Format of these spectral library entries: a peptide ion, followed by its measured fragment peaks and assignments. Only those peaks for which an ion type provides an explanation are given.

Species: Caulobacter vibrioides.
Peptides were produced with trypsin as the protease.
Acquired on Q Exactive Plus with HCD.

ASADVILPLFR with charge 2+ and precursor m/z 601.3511
[86.097, 12] <L/I immonium>
[131.082, 15] <a2>
[159.077, 16] <b2>
[175.119, 13] <y1>
[212.103, 16] <b3-H2O>
[274.102, 13] <int. SAD>
[327.128, 8] <b4-H2O>
[345.140, 46] <b4>
[532.326, 62] <y4>
[645.407, 60] <y5>
[758.492, 100] <y6>
[857.553, 26] <y7>
[972.583, 39] <y8>
Confidence: 99%

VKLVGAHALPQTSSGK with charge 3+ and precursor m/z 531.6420
[110.072, 19] <H immonium>
[129.102, 100] <y1-H2O>
[130.086, 4] <y1-NH3>
[147.113, 4] <y1>
[204.135, 6] <y2>
[228.171, 8] <b2>
[341.256, 5] <b3>
[353.224, 6] <b7(2+)>
[388.743, 6] <b8(2+)>
[479.243, 6] <y5>
[589.299, 5] <y6-H2O>
[626.832, 6] <y13(2+)>
[683.377, 18] <y14(2+)>
[704.354, 40] <y7>
[817.442, 7] <y8>
[888.488, 5] <y9>
Confidence: 99%

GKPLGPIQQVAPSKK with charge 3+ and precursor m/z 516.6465
[129.102, 100] <y1-H2O>
[147.113, 5] <y1>
[169.097, 15] <b2-NH3>
[186.123, 29] <b2>
[268.165, 6] <int. PLG>
[313.187, 16] <int. PSK>
[459.292, 30] <y4>
[478.303, 5] <int. PLGPI>
[530.329, 23] <y5>
[576.838, 15] <y11(2+)>
[629.399, 6] <y6>
[681.908, 13] <y13(2+)>
[740.426, 4] <y7-NH3>
[757.451, 5] <y7>
[1152.662, 7] <y11>
Confidence: 99%